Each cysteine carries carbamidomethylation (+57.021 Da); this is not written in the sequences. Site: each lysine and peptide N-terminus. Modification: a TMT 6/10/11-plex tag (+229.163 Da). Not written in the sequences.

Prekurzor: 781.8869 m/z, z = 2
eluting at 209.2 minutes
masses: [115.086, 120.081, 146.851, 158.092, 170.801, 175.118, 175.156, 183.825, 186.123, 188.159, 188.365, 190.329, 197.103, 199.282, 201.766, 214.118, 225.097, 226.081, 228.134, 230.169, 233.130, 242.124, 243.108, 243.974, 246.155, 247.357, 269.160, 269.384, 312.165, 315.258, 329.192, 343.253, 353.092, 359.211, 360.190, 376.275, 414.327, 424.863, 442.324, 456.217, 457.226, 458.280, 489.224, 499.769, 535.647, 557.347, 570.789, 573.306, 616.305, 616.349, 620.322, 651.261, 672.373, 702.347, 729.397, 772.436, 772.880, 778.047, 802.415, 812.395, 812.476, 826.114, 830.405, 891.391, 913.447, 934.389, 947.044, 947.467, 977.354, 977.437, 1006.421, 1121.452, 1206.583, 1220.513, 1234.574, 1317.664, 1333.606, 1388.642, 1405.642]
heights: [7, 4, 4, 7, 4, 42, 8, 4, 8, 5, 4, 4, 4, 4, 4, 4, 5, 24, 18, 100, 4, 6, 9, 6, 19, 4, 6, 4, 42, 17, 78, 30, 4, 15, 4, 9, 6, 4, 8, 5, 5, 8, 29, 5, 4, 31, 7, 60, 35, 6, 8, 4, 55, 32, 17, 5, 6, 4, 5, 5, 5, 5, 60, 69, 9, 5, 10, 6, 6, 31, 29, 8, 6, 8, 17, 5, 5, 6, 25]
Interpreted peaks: [(175.118, "y1 +R"), (329.192, "y3 +PG"), (616.305, "y6 +TGE"), (891.391, "y8 +GW(diox)"), (1006.421, "y9 +D"), (1121.452, "y10 +D"), (1220.513, "y11 +V"), (343.253, "b1 +L"), (442.324, "b2 +V"), (557.347, "b3 +D"), (672.373, "b4 +D"), (729.397, "b5 +G"), (947.467, "b6 +W(diox)"), (1234.574, "b9 +TGE"), (1388.642, "b11 +PG"), (158.092, "y1-NH3"), (312.165, "y3-NH3"), (315.258, "a1"), (414.327, "a2"), (1206.583, "a9"), (772.880, "prec-H2O++"), (230.169, "intact tag")]
Top candidate: LVDDGW(diox)TGEPGR, 90%
Precursor mass error: +1.1 ppm; Matched intensity: 52%; Bonds covered: 8 of 11; Protein: Flagellar associated protein (CHLRE_03g171900v5, A0A2K3DX53); Neutral mass: 1561.759 Da; Order not fixed by the main ion series: T7-E9, P10-G11

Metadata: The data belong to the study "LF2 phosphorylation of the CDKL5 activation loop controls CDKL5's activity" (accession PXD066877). Material from Chlamydomonas reinhardtii was analysed. Sample conditions: method: TMT 6-plex, Q Exactive Plus. enzyme=trypsin. Dissociation method: HCD.